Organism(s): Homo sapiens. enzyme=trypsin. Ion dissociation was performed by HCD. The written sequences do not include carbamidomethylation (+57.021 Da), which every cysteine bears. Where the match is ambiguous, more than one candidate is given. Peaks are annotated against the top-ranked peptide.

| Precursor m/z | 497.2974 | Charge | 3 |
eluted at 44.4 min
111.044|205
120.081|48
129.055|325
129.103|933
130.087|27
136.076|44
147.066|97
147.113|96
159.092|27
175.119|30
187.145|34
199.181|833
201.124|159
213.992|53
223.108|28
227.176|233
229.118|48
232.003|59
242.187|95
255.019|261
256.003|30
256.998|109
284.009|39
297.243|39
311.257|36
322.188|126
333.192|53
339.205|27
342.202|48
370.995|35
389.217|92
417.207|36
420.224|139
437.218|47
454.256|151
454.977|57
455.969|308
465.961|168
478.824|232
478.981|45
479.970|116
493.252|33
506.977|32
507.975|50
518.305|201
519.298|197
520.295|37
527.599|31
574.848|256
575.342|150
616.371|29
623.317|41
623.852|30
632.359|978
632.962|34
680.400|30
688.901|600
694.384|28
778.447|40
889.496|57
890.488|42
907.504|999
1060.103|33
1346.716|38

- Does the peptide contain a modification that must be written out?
  None to report.

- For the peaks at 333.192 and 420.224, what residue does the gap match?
  That is a gap of 87.032, so it matches serine (S) (residue mass 87.032).

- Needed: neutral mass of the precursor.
  Using (m/z − 1.00728) × 3, the mass is 1488.870 Da.

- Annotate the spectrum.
  - y1-H2O, 129.103
- y1-NH3, 130.087
- Imm-Y, 136.076
- y1, 147.113
- Imm-W, 159.092
- a2, 199.181
- internal LD-CO, 201.124
- b2, 227.176
- internal LD, 229.118
- internal LK, 242.187
- y2, 333.192
- b3, 342.202
- internal KPY, 389.217
- y3, 420.224
- y7²⁺, 454.256
- y8²⁺, 518.305
- y4, 519.298
- y9²⁺, 574.848
- y10-NH3²⁺, 623.852
- y10²⁺, 632.359
- y11²⁺, 688.901
- y7-H2O, 889.496
- y7, 907.504

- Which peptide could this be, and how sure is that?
  LLDLKPYKVSWK
Assignment confidence: almost certain, 99%